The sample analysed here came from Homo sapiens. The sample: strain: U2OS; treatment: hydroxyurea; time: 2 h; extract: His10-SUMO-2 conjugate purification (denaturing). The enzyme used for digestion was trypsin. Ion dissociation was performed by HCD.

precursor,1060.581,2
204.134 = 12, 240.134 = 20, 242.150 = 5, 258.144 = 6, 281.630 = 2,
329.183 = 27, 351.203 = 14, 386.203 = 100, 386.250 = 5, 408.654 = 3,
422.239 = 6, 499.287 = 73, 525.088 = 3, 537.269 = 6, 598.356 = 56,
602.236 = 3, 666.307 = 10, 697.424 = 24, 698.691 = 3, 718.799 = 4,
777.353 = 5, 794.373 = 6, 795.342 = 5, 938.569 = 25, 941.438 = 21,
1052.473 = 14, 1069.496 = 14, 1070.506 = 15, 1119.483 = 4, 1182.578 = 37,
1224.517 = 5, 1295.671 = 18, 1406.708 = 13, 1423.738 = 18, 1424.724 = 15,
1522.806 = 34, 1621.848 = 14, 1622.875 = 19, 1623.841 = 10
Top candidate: [Carbamyl]-TLAGLVVQLLQFQEDAFGK (prob. 0.90)
Mods: carbamylation on the N-terminus; Chemical formula: C97H154N24O29; Calculated monoisotopic mass: 2119.1314 Da; Intensity explained: 85%; Bonds covered: 16 of 18; Source protein: SWI/SNF complex subunit SMARCC1 (SMARCC1, Q92922); Location: 76-94; Protein's organism: Homo sapiens; Residues the ladder does not order: T1-L2, G18-K19
Annotated peaks: 204.134 y2; 240.134 b2-H2O; 242.150 int QL; 258.144 b2; 329.183 b3; 351.203 y3; 386.203 b4; 422.239 y4; 499.287 b5; 537.269 y5; 598.356 b6; 666.307 y6; 697.424 b7; 794.373 y7; 938.569 b9; 941.438 y8; 1052.473 y9-NH3; 1069.496 y9; 1070.506 y9 M+1; 1182.578 y10; 1295.671 y11; 1406.708 y12-NH3; 1522.806 y13; 1621.848 y14